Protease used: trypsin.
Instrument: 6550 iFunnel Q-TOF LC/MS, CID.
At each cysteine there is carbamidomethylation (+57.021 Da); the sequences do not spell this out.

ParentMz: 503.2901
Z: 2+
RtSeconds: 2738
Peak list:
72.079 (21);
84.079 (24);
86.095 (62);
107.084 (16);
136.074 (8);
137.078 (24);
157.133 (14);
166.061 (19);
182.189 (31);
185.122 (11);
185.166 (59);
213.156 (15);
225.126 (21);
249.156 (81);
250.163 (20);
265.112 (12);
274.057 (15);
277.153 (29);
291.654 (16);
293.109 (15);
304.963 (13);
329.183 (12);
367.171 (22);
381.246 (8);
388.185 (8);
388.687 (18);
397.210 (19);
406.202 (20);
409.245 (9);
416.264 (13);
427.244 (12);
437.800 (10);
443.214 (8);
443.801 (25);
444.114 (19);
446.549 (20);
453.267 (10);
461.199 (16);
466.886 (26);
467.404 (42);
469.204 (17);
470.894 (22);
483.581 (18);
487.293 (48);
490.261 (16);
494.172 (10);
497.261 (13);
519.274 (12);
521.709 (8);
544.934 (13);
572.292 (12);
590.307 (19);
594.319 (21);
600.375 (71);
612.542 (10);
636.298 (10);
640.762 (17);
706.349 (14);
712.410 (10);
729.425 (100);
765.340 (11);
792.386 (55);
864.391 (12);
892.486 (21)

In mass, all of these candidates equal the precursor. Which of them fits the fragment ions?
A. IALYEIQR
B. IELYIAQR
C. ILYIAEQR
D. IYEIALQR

The answer is IYEIALQR, option D.

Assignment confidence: 0.99
Peaks accounted for:
86.095  imm L/I
136.074  imm Y
249.156  a2
277.153  b2
388.185  b3-H2O
406.202  b3
416.264  y3
487.293  y4
519.274  b4
572.292  b5-H2O
590.307  b5
600.375  y5
712.410  y6-NH3
729.425  y6
892.486  y7